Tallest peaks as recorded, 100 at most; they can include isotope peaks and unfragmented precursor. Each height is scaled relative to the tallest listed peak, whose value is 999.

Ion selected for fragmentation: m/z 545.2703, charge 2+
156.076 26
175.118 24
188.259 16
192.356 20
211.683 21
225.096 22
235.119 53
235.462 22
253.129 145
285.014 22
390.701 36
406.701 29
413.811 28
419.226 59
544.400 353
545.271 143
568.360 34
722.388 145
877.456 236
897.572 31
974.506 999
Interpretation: DPPHRPHPH (99%)
Formula: C48H68N18O12
Monoisotopic mass: 1088.5264 Da
Intensity explained: 72%
Cleavages seen: 5 of 8
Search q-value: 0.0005
Taxon: Homo sapiens
Peptide ends: one end was not made by the enzyme
Order not shown by the fragments: H4-H7
Assigned peaks: y8 (974.506), y7 (877.456), internal PPHRPH (722.388), y2 (253.129), precursor++ (545.271), y2-H2O (235.119), y6++ (390.701), y1 (156.076)

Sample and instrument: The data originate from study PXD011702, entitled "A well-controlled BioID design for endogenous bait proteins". The sample is from Homo sapiens. Experimental condition: strain: HCT116; material: cells; treatment: doxorubicin and biotin; dose: doxorubicin 1 µM; biotin 50 µM; time: 24 h; medium: McCoy's 5A with dialyzed FBS; extract: streptavidin enrichment of biotinylated proteins. Digested with trypsin. Instrument | Q Exactive. Fragment peaks have been charge-reduced to 1+ wherever their charge could be determined.